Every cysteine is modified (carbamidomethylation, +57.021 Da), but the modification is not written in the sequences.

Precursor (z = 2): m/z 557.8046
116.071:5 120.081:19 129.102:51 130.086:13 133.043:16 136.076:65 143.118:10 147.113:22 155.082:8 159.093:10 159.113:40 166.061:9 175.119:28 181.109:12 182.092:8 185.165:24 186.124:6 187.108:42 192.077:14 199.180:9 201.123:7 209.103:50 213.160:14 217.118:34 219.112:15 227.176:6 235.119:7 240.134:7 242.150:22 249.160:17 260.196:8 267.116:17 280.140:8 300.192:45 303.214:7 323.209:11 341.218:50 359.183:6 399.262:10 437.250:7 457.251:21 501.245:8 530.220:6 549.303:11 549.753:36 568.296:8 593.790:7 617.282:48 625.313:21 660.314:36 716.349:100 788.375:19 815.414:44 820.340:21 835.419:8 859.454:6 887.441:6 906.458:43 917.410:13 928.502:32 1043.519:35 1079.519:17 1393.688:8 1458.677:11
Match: SVLVVCPNAR
Chance of being right: 0.99
Also possible: nothing close
Mods: only the fixed ones; Elemental formula: C47H83N15O14S; Calculated monoisotopic mass: 1113.5965 Da; Error: -1.6 ppm; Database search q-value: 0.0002; From protein: UBX domain-containing protein (NEMVEDRAFT_v1g236653, A7RUJ0); Protein's organism: Nematostella vectensis; Precursor neutral mass: 1113.595 Da; Order taken from the database: S1-V2, P7-A9
Peak identities:
133.043 imm C(cam)
159.113 a2
175.119 y1
187.108 b2
300.192 b3
399.262 b4
457.251 y4
617.282 y5
716.349 y6
815.414 y7
928.502 y8

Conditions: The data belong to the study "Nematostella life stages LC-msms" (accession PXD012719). The sample was sourced from Nematostella vectensis. Enzyme: trypsin. The instrument in this experiment was Q Exactive. The peak lists were processed by MaxQuant, which moves fragments of known charge to their 1+ m/z.